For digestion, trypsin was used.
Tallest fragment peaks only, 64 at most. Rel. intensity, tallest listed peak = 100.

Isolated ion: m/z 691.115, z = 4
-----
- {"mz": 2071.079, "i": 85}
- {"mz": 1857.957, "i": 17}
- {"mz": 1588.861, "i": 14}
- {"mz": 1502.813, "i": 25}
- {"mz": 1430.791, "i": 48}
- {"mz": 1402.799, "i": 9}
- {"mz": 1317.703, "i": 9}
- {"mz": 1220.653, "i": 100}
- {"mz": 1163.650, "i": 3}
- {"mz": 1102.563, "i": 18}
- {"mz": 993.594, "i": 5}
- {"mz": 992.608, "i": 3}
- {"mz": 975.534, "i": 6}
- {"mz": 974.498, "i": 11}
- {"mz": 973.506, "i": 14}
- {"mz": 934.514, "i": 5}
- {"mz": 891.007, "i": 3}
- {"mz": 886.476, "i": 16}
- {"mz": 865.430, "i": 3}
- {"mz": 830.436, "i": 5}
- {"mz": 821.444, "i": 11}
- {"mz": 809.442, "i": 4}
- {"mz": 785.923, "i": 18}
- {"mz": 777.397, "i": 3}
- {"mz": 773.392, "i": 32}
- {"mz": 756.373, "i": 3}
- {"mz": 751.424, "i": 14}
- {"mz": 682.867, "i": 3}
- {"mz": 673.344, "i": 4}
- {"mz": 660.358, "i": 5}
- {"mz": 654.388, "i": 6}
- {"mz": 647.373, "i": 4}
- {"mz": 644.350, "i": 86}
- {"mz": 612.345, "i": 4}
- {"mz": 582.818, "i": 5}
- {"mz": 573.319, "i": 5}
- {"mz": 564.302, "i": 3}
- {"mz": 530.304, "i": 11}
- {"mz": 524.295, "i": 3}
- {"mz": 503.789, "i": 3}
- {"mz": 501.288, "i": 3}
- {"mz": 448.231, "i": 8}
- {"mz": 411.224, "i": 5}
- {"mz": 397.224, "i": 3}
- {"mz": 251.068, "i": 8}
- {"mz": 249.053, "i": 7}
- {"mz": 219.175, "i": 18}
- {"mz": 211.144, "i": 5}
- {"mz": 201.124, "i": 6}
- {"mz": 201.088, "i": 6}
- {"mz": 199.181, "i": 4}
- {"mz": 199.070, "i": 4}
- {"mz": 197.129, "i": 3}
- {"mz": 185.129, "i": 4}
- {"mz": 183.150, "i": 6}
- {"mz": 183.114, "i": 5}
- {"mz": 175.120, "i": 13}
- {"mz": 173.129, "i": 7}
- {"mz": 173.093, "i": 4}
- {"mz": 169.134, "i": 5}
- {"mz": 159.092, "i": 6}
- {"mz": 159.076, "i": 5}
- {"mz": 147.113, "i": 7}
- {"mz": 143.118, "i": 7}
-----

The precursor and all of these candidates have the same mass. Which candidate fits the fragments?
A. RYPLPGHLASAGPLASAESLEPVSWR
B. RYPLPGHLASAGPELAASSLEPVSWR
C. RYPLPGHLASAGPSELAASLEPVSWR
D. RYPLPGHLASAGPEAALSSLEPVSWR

A. Number of matched b and y ions: 19 for A, 13 for B, 13 for C and 13 for D.

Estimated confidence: 99%
Peak annotations:
175.12 → y1
448.23 → y3
644.35 → y5
773.39 → y6
886.48 → y7
973.51 → y8
1102.56 → y9
530.30 → b4
821.44 → b7
411.22 → b7++
934.51 → b8
1163.65 → b11
1220.65 → b12
1317.70 → b13
1430.79 → b14
751.42 → b15++
501.29 → b15+++
1588.86 → b16
830.44 → b17++
756.37 → y6-NH3
573.32 → b11-H2O++
785.92 → b16-H2O++
1857.96 → b19-H2O
1402.80 → a14
159.08 → internal AS
169.13 → internal PV-CO
173.09 → internal AE-CO
173.13 → internal SL-CO
183.11 → internal SL-H2O
183.15 → internal PL-CO
185.13 → internal LA
197.13 → internal PV
201.09 → internal AE
201.12 → internal SL
211.14 → internal PL
159.09 → imm(W)